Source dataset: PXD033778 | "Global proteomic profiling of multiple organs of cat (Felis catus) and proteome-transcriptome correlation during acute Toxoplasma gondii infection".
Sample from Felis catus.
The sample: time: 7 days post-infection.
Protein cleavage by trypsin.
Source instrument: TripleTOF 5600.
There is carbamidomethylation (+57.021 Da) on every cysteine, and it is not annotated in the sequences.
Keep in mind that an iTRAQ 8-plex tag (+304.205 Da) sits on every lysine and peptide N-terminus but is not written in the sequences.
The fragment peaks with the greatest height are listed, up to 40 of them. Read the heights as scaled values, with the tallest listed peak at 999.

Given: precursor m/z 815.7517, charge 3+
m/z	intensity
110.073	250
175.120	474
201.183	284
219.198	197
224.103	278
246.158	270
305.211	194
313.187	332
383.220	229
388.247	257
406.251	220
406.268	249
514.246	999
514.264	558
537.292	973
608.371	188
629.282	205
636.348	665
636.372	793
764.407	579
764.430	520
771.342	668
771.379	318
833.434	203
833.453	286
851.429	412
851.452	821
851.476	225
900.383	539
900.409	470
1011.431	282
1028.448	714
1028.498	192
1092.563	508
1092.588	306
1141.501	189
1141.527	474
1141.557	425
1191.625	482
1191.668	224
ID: TMVQSPSGVILQEAADMHAR (confidence 0.99)
Modified residues: only the fixed ones
Molecular formula: C96[13C]7H173N30[15N]O33S2
Theoretical neutral mass: 2444.2459 Da
Precursor error: -5.1 ppm
Intensity explained: 57%
Bonds covered: 16 of 19
Source protein: SH3 domain-containing protein (DSP, A0ABI7XPD1)
Organism: Felis catus
Observed mass: 2444.233 Da
What each peak is:
y1 175.120
y2 246.158
y3 383.220
y4 514.264
y5 629.282
y7 771.342
y8 900.409
y9 1028.448
y10 1141.557
b1 406.268
b2 537.292
b3 636.372
b4 764.430
b5 851.452
b8 1092.563
b9 1191.625
y9-NH3 1011.431
b5-H2O 833.453
a3 608.371
imm(H) 110.073